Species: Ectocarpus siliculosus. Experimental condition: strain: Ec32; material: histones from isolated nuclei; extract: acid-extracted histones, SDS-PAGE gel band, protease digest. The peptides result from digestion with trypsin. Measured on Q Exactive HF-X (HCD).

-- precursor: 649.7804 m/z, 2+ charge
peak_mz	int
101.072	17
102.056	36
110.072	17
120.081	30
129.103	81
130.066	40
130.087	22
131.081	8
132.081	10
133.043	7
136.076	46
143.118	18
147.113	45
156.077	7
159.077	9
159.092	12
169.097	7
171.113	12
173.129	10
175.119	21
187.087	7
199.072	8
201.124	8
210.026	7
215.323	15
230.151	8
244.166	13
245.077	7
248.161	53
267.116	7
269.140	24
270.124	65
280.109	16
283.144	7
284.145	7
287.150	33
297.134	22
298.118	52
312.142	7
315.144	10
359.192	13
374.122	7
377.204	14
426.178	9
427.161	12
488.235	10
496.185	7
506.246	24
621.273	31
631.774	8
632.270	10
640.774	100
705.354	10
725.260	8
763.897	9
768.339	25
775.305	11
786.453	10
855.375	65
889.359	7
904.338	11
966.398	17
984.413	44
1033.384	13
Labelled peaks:
147.113,y1+
248.161,y2+
377.204,y3+
506.246,y4+
621.273,y5+
768.339,y6+
855.375,y7+
984.413,y8+
315.144,b2+
129.103,y1-H2O+
130.087,y1-NH3+
230.151,y2-H2O+
359.192,y3-H2O+
488.235,y4-H2O+
966.398,y8-H2O+
297.134,b2-H2O+
298.118,b2-NH3+
426.178,b3-H2O+
427.161,b3-NH3+
775.305,b6-H2O+
1033.384,b8-H2O+
101.072,a1+
287.150,a2+
640.774,precursor-H2O++
245.077,DE internal
374.122,DEE internal
102.056,immonium E
120.081,immonium F
159.092,immonium W
Plausible peptides:
1) QWESFDEETK (99%)
Modifications: none | Formula: C57H79N13O22 | Theoretical neutral mass: 1297.5463 Da | Backbone bonds with an ion: 8 of 9 | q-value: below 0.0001 | Measured neutral mass: 1297.546 Da | Stretches of unproven order: Q1-W2